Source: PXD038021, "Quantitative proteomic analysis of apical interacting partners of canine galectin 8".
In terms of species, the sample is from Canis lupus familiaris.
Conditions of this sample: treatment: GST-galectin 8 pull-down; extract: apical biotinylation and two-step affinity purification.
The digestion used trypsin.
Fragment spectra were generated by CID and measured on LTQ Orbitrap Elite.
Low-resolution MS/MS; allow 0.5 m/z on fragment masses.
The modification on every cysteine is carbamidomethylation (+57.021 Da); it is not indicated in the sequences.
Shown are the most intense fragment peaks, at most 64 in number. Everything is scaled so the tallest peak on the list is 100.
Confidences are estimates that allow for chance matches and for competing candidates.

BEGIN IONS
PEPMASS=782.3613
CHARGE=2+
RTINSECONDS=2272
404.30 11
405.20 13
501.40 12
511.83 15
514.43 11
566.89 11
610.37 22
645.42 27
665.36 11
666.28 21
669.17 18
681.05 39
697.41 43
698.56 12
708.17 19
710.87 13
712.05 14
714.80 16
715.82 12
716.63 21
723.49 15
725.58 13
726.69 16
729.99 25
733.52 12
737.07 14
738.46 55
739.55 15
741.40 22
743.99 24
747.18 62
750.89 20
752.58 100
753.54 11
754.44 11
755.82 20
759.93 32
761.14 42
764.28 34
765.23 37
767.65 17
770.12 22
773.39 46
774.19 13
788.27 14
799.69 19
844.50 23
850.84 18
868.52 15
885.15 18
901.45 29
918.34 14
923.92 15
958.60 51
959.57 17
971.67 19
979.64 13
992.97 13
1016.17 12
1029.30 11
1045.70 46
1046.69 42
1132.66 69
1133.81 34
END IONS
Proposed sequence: IGGGFSSGGFSGGSFSR (prob. 0.50) / LGGGFSSGGFSGGSFSR (prob. 0.50)
The I/L forms fit the peaks equally well.
Fragment annotation for the leading candidate: 404.30 a(5)+; 501.40 b(6)-H2O+; 566.89 y(12)++; 610.37 y(6)+; 645.42 b(8)-H2O+; 669.17 y(14)++; 697.41 y(7)+; 698.56 y(7)+ M+1; 773.39 precursor-H2O++; 844.50 y(8)+; 901.45 y(9)+; 958.60 y(10)+; 959.57 y(10)+ M+1; 1045.70 y(11)+; 1132.66 y(12)+; 1133.81 y(12)+ M+1